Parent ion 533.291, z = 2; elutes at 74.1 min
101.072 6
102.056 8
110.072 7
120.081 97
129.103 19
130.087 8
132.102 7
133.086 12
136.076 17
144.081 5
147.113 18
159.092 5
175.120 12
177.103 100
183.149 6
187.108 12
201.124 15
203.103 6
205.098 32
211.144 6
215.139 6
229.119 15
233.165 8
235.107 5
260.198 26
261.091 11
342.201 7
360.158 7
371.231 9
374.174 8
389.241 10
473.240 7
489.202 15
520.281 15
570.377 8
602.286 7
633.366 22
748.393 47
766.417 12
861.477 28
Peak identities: 147.113 y1 +K; 260.198 y2 +L; 389.241 y3 +E; 520.281 y4 +M; 633.366 y5 +L; 748.393 y6 +D; 861.477 y7 +I; 205.098 b2 +GF; 129.103 y1-18; 130.087 y1-17; 371.231 y3-18; 177.103 a2; 201.124 internal ID-28; 229.119 internal ID; 261.091 internal ME; 342.201 internal IDL; 360.158 internal DLM; 374.174 internal LME; 489.202 internal DLME; 102.056 Imm-E; 120.081 Imm-F
Shortlist:
1. GFIDLMELK	99%
Modifications: none
Monoisotopic mass: 1064.5576 Da
Bonds covered: 7 of 8
Peptide ends: one end was not made by the enzyme

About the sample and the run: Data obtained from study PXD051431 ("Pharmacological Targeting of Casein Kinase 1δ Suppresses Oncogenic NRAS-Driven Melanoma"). The sample originates from Homo sapiens. FLAG-S tandem affinity purification (anti-FLAG gel, 3xFLAG elution, S-protein agarose), on-bead reduction, alkylation, trypsin digestion, C18 desalting; EASY-nLC 1200 with Orbitrap mass spectrometer, MaxQuant search against human UniProt. Experimental condition: strain: SK-MEL-103; material: cells; treatment: bait: FLAG-S-NRAS Q61R; extract: tandem affinity purification (anti-FLAG then S-protein). Digestion protease: trypsin. MS/MS on Q Exactive, fragmentation by HCD.